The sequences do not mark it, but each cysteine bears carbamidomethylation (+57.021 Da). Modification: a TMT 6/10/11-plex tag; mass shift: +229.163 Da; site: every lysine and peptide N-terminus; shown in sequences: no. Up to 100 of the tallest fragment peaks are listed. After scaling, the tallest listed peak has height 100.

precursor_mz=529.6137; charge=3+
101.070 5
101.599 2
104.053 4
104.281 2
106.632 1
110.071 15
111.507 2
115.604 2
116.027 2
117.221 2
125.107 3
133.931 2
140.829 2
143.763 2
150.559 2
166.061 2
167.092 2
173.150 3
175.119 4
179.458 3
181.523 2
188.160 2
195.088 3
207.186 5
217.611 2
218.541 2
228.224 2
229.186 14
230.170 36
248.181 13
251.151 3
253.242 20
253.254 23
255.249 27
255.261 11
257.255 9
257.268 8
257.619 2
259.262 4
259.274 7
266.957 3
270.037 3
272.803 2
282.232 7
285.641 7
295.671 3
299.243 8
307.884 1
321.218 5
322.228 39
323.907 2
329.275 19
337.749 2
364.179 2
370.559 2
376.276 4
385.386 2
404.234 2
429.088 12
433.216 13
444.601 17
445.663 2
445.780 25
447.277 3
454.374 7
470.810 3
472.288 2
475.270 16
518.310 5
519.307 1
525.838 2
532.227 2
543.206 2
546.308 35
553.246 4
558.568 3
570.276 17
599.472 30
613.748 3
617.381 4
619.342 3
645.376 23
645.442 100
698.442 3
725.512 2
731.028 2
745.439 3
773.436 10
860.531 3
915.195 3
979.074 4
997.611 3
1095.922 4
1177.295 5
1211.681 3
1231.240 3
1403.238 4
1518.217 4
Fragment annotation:
101.070  Imm-Q
104.053  Imm-M
110.071  Imm-H
175.119  y1
230.170  whole tag
285.641  y6(2+)
404.234  b2
433.216  y5
447.277  a3
475.270  b3
518.310  a4
546.308  b4
553.246  y6-17
570.276  y6
617.381  a5
645.376  b5
745.439  a6
773.436  b6
Best hit: SSAAVQMLHGGGSR
P(correct): 99%
Close rivals: nothing close
Mods: only the fixed ones
Monoisotopic mass: 1585.8198 Da
Precursor mass error: -0.3 ppm
Cleavages seen: 8 of 13
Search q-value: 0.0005
Order taken from the database: S1-S2, M7-L8, G10-S13

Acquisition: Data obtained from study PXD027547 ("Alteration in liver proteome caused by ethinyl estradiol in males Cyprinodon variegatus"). organism=Cyprinodon variegatus. Liver proteins extracted in urea/thiourea/CHAPS by sonication, acetone precipitated, trypsin digested, TMT10-plex labelled, pooled, high-pH reversed-phase fractionated into 8 fractions; nanoLC (EASY-nLC) ESI-MS/MS on LTQ Orbitrap Elite. Recorded for this sample: run type: fraction series; material: liver; sex: male; TMT mix: 5 ethinyl estradiol 100 ng/L pools and 5 solvent control (DMSO) pools; time: 7 days exposure. The proteins were cleaved with trypsin. Instrument used: LTQ Orbitrap Elite.